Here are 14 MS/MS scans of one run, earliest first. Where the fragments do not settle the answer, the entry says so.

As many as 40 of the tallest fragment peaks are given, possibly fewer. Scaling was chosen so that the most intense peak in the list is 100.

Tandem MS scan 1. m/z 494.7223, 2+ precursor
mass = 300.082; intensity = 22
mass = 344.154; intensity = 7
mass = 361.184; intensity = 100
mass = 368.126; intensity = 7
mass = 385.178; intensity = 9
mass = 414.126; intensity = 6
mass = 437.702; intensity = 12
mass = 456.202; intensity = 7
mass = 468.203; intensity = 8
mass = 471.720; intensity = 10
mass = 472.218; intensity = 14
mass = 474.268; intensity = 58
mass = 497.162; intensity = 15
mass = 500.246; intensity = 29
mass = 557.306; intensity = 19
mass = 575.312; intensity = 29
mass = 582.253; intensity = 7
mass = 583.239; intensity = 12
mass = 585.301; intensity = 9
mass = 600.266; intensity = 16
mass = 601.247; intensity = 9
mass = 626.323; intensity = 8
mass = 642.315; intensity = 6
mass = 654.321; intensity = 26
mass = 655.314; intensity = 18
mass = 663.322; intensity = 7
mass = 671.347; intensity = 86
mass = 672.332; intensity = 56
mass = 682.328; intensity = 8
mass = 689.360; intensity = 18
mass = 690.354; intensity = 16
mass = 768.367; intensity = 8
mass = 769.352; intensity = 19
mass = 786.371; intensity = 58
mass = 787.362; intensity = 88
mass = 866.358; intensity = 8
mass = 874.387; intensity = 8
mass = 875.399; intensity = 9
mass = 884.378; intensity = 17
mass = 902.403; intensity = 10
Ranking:
  DSDNT(-h2o)IGER - fair, 70%
  DSD(-h2o)NTIGER - speculative, 15%
Peak assignments (top candidate):
361.184: y_3
474.268: y_4
557.306: y_5
671.347: y_6
786.371: y_7
344.154: y_3-NH3
654.321: y_6-NH3
768.367: y_7-H2O
769.352: y_7-NH3
385.178: y_7-NH3²⁺
300.082: b_3-H2O
414.126: b_4-H2O
497.162: b_5-H2O

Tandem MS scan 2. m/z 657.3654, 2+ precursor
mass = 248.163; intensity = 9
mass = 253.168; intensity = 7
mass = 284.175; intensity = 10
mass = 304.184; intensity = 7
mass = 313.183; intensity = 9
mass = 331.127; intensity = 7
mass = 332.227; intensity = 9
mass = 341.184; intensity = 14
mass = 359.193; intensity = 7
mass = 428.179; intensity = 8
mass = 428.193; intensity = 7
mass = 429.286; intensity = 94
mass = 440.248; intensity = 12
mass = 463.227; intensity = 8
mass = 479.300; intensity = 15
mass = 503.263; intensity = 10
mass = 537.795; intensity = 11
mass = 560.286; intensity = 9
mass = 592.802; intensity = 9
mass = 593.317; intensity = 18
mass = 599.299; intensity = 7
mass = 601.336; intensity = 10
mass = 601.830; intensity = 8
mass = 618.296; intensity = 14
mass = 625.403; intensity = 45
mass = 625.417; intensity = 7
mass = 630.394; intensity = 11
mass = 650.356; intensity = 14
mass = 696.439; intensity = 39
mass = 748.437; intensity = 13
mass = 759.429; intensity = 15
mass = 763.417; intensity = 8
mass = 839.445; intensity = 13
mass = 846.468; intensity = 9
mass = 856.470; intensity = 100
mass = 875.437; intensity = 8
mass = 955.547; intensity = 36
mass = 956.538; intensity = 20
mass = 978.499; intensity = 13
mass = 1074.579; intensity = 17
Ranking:
  GTSLVC(cam)APVPK(cam)K - fair, 70%
  GTSLVC(cam)APVPKK(cam) - speculative, 5%
Peak assignments (top candidate):
332.227: y_2
429.286: y_3
625.403: y_5
696.439: y_6
856.470: y_7
955.547: y_8
359.193: b_4
618.296: b_6
839.445: y_7-NH3
341.184: b_4-H2O
440.248: b_5-H2O
428.193: internal-VC(cam)AP
479.300: internal-PVPK(cam)

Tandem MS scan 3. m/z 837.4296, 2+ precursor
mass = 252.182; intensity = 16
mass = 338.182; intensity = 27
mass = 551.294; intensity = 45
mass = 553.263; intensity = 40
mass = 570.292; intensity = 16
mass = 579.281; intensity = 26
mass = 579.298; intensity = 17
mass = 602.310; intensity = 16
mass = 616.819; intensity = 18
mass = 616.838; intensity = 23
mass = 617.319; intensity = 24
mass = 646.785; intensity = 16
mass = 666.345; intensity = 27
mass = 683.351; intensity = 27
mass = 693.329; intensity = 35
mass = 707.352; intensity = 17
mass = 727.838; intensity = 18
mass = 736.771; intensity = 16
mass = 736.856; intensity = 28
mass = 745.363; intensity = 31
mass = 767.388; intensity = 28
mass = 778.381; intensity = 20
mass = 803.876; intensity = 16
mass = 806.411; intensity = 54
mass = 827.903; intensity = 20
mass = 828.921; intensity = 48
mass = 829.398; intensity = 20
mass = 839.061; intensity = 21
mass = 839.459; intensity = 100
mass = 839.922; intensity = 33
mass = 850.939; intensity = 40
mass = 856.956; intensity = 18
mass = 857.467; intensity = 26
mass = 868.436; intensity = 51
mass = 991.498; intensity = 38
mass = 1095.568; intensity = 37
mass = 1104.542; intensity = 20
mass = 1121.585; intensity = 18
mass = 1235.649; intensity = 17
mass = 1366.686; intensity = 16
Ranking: unassigned

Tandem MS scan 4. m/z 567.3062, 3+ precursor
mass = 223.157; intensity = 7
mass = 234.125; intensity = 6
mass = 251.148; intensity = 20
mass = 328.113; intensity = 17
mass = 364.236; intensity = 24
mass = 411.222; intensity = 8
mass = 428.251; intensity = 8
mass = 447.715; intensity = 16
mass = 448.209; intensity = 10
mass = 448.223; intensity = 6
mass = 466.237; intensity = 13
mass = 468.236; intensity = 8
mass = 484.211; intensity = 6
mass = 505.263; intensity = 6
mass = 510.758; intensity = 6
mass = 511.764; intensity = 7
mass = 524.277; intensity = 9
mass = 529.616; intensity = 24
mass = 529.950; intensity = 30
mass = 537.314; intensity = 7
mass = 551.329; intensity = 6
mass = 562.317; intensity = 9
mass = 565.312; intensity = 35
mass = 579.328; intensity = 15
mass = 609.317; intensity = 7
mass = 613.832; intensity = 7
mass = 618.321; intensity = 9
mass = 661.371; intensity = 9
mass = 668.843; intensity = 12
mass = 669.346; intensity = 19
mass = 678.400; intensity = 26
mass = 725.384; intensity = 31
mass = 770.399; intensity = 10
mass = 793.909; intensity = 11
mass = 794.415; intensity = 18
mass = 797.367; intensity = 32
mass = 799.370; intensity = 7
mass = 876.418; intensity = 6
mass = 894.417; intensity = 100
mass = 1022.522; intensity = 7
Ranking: no peptide assigned

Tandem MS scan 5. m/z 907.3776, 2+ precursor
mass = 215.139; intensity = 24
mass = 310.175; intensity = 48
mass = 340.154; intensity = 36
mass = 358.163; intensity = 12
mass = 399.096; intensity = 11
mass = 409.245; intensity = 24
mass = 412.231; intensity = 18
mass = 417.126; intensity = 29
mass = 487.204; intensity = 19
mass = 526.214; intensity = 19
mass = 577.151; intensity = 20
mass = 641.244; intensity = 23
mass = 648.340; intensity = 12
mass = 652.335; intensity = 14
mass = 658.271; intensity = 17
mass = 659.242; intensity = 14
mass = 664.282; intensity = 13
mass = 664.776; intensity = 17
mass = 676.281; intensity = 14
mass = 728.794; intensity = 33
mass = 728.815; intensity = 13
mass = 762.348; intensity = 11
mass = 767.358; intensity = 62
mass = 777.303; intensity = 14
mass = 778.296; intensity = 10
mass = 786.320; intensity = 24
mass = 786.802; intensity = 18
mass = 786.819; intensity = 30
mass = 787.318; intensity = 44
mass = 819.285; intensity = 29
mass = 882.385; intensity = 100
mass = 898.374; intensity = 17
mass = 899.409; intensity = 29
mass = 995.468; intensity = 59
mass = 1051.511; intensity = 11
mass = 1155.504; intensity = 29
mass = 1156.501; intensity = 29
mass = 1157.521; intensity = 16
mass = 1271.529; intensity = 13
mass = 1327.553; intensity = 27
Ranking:
  E(me)VDEGDC(cam)LDDDQVYK - tentative, 45%
  EVD(me)EGDC(cam)LDDDQVYK - tentative, 45%
Peak assignments (top candidate):
310.175: y_2
409.245: y_3
652.335: y_5
767.358: y_6
882.385: y_7
995.468: y_8
1155.504: y_9
1327.553: y_11
664.282: y_11²⁺
728.794: y_12²⁺
786.320: y_13²⁺
358.163: b_3
487.204: b_4
659.242: b_6
819.285: b_7
777.303: y_13-H2O²⁺
340.154: b_3-H2O
526.214: b_5-H2O
641.244: b_6-H2O
215.139: a_2
898.374: precursor-H2O²⁺
417.126: internal-DEGD
786.819: y_13²⁺ isotope
787.318: y_13²⁺ 2nd isotope
1156.501: y_9 isotope

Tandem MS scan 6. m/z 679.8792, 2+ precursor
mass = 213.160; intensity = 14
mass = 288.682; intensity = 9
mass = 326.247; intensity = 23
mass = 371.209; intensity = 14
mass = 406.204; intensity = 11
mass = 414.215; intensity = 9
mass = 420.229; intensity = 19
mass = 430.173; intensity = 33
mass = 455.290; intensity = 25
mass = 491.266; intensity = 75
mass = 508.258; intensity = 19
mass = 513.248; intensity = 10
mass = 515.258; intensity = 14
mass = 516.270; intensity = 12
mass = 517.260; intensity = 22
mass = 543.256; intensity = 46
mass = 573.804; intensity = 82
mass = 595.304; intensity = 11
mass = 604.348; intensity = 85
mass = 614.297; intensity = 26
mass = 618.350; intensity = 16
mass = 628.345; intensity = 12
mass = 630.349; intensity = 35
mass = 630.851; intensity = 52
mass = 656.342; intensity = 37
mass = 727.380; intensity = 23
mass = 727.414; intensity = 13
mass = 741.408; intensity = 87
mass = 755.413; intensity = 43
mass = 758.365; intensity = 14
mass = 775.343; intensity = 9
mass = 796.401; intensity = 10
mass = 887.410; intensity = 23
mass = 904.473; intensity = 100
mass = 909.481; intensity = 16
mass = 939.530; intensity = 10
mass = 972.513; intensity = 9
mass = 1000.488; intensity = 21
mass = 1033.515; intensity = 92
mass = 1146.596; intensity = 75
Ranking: none found

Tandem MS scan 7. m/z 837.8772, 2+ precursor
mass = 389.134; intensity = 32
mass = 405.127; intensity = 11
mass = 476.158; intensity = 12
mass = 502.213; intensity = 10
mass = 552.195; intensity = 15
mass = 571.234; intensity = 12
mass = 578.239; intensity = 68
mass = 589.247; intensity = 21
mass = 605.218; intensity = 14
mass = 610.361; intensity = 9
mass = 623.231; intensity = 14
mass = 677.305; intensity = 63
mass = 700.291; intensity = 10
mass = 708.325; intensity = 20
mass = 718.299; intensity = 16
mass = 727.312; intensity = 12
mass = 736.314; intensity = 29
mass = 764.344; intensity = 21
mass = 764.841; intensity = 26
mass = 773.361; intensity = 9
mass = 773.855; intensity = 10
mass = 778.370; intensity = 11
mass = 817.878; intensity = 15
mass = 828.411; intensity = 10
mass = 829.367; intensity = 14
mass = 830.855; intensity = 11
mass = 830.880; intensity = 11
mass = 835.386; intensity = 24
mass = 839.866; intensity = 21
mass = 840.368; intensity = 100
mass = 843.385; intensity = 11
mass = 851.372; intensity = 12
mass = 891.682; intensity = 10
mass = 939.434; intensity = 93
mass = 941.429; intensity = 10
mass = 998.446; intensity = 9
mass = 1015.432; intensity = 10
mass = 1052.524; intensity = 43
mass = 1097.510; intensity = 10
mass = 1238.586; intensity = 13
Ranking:
  FSN(deam)SDAIVYVGC(cam)GER - good, 95%
Molecular formula: C71H107N19O26S; Theoretical neutral mass: 1673.7355 Da; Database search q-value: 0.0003; Order taken from the database: S2-S4, G11-R15
Peak assignments:
578.239: y_5
677.305: y_6
840.368: y_7
939.434: y_8
1052.524: y_9
1238.586: y_11
764.344: y_14²⁺
552.195: b_5
623.231: b_6
736.314: b_7
835.386: b_8
998.446: b_9
1097.510: b_10
605.218: b_6-H2O
718.299: b_7-H2O
708.325: a_7
829.367: precursor-NH3²⁺
389.134: internal-N(deam)SDA
405.127: internal-SN(deam)SD
764.841: y_14²⁺ isotope

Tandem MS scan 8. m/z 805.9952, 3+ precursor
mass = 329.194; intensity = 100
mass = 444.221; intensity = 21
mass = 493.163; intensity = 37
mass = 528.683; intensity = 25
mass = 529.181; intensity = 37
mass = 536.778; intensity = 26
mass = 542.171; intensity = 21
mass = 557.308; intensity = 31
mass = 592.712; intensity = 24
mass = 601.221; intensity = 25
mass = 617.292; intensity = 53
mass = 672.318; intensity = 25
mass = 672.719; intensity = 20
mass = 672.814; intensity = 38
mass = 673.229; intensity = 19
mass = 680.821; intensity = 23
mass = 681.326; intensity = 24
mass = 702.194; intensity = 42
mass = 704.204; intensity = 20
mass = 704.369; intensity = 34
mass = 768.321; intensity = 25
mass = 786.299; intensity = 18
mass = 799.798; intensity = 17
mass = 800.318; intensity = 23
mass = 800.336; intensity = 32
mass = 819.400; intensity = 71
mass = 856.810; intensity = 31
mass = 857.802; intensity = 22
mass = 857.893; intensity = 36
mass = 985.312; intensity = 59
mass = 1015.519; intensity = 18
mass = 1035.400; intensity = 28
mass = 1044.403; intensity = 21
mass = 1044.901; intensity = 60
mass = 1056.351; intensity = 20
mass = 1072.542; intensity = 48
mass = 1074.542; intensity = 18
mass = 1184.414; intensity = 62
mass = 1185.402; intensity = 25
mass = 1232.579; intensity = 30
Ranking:
  DC(cam)HEC(cam)PDAAQC(cam)GT(-h2o)LDFLDPGR - good, 85%
Molecular formula: C98H146N30O36S3; Theoretical neutral mass: 2414.9678 Da; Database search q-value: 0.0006; Order taken from the database: D1-E4, P6-A8, T13-L14, P19-R21
Peak assignments:
329.194: y_3
444.221: y_4
557.308: y_5
704.369: y_6
819.400: y_7
1015.519: y_9
1072.542: y_10
536.778: y_10²⁺
1232.579: y_11
680.821: y_12²⁺
857.893: y_16²⁺
542.171: b_4
702.194: b_5
985.312: b_8
493.163: b_8²⁺
1056.351: b_9
528.683: b_9²⁺
1184.414: b_10
592.712: b_10²⁺
672.719: b_11²⁺
856.810: b_15²⁺
1044.403: b_18²⁺
672.318: y_12-NH3²⁺
1035.400: b_18-H2O²⁺
800.318: precursor-NH3³⁺
672.814: y_12-NH3²⁺ isotope
681.326: y_12²⁺ isotope

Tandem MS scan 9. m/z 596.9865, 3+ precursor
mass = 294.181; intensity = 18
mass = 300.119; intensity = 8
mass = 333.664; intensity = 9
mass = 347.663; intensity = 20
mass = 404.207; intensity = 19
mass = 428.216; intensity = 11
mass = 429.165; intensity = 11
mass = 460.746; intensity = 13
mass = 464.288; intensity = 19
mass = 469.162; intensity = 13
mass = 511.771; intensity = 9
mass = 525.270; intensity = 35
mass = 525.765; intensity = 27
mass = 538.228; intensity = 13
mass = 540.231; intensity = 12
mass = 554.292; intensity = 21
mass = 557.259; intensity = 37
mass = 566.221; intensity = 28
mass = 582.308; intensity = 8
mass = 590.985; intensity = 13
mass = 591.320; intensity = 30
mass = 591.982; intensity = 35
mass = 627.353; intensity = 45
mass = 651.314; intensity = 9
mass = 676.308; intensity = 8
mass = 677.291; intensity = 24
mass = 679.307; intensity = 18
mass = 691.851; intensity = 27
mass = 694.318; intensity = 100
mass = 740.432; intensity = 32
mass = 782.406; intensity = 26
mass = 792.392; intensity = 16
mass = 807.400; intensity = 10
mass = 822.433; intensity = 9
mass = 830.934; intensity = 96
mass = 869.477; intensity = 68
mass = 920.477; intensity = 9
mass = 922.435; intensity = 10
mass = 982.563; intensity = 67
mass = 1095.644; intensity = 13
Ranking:
  KPSDDQLLKLYGLFK + an aluminium ion in place of three protons (+23.958 Da) (site open) - good, 90%
Peak assignments:
294.181: y_2
464.288: y_4
627.353: y_5
740.432: y_6
782.406: y_13²⁺
830.934: y_14²⁺
554.292: y_14³⁺
428.216: b_4
525.270: b_9²⁺
691.851: b_12²⁺
590.985: precursor-H2O³⁺
591.320: precursor-NH3³⁺
300.119: internal-PSD

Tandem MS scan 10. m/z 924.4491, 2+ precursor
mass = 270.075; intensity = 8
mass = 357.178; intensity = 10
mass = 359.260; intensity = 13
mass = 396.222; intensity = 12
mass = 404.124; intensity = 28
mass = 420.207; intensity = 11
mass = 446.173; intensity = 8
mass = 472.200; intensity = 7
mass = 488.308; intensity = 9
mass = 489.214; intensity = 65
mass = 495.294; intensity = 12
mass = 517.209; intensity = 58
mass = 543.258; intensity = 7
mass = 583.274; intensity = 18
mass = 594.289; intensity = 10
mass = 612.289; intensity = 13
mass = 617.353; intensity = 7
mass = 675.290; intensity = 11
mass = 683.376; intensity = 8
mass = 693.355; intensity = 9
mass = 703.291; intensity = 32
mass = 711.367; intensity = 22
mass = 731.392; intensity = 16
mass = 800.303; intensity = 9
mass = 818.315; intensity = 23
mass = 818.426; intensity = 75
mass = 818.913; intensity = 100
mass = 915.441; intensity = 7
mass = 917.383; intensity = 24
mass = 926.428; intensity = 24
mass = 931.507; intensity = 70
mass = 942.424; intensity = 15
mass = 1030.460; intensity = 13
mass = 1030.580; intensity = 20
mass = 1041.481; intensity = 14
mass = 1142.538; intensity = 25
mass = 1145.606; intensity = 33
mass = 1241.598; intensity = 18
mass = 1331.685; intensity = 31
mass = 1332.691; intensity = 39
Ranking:
  AC(cam)DGIWDVLSNEEVLK - firm, 99%
Molecular formula: C80H126N20O28S; Theoretical neutral mass: 1846.8771 Da; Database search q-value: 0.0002; Order taken from the database: A1-G4, E13-K16
Peak assignments:
488.308: y_4
617.353: y_5
731.392: y_6
818.426: y_7
931.507: y_8
1030.580: y_9
1145.606: y_10
1331.685: y_11
404.124: b_4
517.209: b_5
703.291: b_6
818.315: b_7
917.383: b_8
1030.460: b_9
800.303: b_7-H2O
489.214: a_5
675.290: a_6
915.441: precursor-H2O²⁺
446.173: internal-C(cam)DGI
1332.691: y_11 isotope

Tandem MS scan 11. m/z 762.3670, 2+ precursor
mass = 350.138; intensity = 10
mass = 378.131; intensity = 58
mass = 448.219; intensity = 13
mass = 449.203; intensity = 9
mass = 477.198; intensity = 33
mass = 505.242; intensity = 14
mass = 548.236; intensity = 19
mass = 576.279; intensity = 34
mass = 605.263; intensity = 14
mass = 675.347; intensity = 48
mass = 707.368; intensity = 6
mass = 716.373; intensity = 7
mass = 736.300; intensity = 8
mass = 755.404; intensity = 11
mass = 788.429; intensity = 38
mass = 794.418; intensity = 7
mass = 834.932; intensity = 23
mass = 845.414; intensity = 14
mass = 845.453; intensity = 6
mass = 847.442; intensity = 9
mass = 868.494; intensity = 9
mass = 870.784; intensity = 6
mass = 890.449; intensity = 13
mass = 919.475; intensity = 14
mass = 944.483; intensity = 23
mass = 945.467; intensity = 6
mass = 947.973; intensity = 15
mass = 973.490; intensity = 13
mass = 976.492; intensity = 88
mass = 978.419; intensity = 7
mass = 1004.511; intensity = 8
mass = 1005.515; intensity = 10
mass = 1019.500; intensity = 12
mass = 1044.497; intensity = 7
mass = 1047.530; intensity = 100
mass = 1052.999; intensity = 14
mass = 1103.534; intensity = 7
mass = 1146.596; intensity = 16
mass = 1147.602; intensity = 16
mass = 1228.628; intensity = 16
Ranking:
  DDMLAGMIVAGWDK isolated at M+2 - firm, 99%
Molecular formula: C66H104N16O21S2; Theoretical neutral mass: 1520.7003 Da; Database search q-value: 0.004; Order taken from the database: D1-L4, W12-K14
Peak assignments:
448.219: y_3
505.242: y_4
576.279: y_5
675.347: y_6
788.429: y_7
919.475: y_8
976.492: y_9
1047.530: y_10

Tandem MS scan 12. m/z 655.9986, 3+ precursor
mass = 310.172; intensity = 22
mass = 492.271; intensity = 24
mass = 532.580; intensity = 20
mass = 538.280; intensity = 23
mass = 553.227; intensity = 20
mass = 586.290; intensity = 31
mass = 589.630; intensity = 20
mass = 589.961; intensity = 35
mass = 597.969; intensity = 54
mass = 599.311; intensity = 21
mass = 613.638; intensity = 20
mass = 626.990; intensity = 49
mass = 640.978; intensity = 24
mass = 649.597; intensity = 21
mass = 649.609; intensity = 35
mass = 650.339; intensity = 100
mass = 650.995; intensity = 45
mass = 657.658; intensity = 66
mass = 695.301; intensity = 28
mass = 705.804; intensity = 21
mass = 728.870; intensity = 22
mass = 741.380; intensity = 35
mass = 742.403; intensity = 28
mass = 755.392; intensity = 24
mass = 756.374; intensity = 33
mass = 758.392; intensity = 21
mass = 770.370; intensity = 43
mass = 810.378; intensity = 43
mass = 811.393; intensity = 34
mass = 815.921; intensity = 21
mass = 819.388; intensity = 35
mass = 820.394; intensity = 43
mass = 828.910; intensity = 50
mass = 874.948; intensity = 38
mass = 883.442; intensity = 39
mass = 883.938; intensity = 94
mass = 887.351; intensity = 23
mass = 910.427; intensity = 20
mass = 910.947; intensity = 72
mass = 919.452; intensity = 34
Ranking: unidentified

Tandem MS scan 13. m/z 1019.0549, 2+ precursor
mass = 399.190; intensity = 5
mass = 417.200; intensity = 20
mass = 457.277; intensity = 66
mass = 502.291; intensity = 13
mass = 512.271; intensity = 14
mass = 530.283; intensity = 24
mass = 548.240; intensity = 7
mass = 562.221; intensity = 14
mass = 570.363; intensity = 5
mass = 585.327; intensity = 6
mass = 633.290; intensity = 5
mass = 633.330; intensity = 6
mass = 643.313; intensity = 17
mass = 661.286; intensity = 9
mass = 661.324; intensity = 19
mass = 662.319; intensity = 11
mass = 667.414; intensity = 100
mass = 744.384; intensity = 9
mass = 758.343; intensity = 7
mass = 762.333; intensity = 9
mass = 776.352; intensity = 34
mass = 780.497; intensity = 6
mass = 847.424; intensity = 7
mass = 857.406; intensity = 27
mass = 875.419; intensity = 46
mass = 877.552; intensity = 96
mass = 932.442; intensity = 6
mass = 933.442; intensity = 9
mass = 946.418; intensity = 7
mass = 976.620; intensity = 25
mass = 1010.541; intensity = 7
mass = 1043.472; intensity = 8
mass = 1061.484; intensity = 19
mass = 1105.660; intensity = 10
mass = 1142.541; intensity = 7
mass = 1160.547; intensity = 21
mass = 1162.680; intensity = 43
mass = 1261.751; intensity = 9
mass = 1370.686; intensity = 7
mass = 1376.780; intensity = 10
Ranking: not identified

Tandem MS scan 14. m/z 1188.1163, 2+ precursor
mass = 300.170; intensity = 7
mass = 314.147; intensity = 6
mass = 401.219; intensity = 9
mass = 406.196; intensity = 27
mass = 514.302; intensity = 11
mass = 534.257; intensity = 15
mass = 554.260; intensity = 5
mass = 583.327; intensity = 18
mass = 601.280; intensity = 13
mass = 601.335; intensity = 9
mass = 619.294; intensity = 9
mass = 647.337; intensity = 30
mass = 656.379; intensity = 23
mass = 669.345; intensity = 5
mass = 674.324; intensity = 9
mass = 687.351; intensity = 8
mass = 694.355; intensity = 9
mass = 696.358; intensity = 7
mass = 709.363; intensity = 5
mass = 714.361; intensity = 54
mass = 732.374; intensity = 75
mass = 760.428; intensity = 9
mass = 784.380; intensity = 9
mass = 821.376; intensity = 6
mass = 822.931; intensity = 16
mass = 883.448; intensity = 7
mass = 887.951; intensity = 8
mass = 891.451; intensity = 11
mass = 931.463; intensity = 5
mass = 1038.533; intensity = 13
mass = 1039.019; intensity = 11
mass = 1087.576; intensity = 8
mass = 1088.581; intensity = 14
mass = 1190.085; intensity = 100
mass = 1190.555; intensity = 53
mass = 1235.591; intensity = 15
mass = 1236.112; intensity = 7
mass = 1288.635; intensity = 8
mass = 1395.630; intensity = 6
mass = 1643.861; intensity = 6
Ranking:
  LWLTSMPSPQFPVMILQN(deam)GSK - fair, 70%
Peak assignments:
406.196: y_4
534.257: y_5
647.337: y_6
760.428: y_7
891.451: y_8
1087.576: y_10
1643.861: y_15
887.951: y_16²⁺
931.463: y_17²⁺
1038.533: y_19²⁺
300.170: b_2
514.302: b_4
601.335: b_5
732.374: b_6
1288.635: b_11
583.327: b_5-H2O
714.361: b_6-H2O
401.219: internal-WLT

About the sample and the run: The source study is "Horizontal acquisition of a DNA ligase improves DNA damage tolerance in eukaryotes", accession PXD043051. In terms of species, the sample is from Adineta vaga. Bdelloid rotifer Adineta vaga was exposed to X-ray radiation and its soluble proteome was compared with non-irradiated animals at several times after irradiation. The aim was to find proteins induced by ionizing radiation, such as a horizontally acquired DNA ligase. Sample details: material: whole animal soluble protein extract. The protease used was trypsin. Instrument | timsTOF Pro.